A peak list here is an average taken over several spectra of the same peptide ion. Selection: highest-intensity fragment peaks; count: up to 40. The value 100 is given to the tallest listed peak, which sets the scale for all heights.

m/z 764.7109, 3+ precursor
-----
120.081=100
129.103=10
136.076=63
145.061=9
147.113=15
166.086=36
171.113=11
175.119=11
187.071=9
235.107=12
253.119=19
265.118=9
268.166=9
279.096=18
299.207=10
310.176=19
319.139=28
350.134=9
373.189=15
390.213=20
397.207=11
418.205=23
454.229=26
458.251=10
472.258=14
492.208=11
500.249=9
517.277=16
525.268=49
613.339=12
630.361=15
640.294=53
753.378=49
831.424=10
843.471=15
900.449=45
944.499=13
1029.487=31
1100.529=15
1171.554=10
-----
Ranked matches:
1) FGNVVLGGVYDAAEFLDAGSYK: firm, 99%
Modified residues: none; Formula: C106H154N24O33; Calculated mass: 2291.1110 Da; Share of listed intensity explained: 79%; From protein: Disulfide-bond oxidoreductase YghU (yghU, Q46845); Taxon: Escherichia coli
Fragment annotation:
ion	m/z
y1	147.113
y2	310.176
y3	397.207
y4	454.229
y5	525.268
y6	640.294
y7	753.378
y8	900.449
y9	1029.487
y10	1100.529
y11	1171.554
b3	319.139
b4	418.205
b5	517.277
b6	630.361
b9	843.471
y1-H2O	129.103
b5-NH3	500.249
b6-NH3	613.339
a4	390.213
internal GS	145.061
internal LG	171.113
internal DA	187.071
internal YD	279.096
internal YDA	350.134
imm. F	120.081
imm. Y	136.076

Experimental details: Origin (species): Escherichia coli. Ion dissociation was performed by HCD.